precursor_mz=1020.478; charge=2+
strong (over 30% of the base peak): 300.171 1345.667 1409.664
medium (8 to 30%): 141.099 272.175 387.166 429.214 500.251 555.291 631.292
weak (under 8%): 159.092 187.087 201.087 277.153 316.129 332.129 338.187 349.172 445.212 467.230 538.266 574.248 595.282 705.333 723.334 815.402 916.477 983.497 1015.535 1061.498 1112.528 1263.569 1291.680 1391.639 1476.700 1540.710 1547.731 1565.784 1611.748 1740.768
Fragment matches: 349.172 = y3 | 595.282 = y5 | 723.334 = y6 | 983.497 = y8 | 1112.528 = y9 | 1409.664 = y12 | 705.333 = y12^2+ | 1540.710 = y13 | 1611.748 = y14 | 1740.768 = y15 | 300.171 = b2 | 429.214 = b3 | 500.251 = b4 | 631.292 = b5 | 1345.667 = y12-CH4SO | 1391.639 = y12-H2O | 1476.700 = y13-CH4SO | 272.175 = a2 | 201.087 = EA internal | 316.129 = WE internal | 332.129 = EAM internal | 387.166 = WEA internal | 574.248 = PAEEF internal | 159.092 = imm. W
Interpretation: LWEAMPAEEFIQM[Oxidation]VSDK, near certain, 99%
Chemical formula: C91H138N20O29S2
Theoretical neutral mass: 2038.9380 Da
Matched intensity: 79%
Bond coverage: 9 of 16
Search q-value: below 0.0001
Neutral mass: 2038.941 Da

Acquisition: The biological material was derived from Sordaria macrospora. Sample details: strain: R19027 (wild type); genotype: wild type; genome: PRJNA391581; material: mycelium; time: 7 days; medium: BMM liquid medium; method: trypsin digestion, pH 8. Enzyme used for proteolysis: trypsin.